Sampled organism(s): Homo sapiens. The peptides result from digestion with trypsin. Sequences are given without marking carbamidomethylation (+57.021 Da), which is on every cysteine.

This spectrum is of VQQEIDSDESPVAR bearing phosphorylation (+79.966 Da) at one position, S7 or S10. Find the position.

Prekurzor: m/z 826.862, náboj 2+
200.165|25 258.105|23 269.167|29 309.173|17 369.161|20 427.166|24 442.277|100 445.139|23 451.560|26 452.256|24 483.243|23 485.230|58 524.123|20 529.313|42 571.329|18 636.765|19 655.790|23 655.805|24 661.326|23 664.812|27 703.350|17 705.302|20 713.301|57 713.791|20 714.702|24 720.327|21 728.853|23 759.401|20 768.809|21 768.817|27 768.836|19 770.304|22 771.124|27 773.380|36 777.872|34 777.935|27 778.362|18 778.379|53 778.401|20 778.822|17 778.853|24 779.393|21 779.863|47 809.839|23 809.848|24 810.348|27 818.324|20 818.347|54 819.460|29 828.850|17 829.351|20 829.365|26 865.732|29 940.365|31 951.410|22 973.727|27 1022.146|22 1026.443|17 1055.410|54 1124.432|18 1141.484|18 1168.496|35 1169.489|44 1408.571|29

The observation of y5 at 529.313, y7 at 773.380 and b9 at 1124.432 is consistent with S7 and inconsistent with S10. S7 is the site: VQQEIDS[Phospho]DESPVAR.

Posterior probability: 0.99
Assignments:
442.277: y4
485.230: b4
529.313: y5
713.301: y12++
768.817: y13-NH3++
773.380: y7
777.872: p-H3PO4++
778.379: p-H3PO4++ M+1
818.347: p-NH3++
940.365: y8
1026.443: b9-H3PO4
1055.410: y9
1124.432: b9
1168.496: y10
1408.571: y12-NH3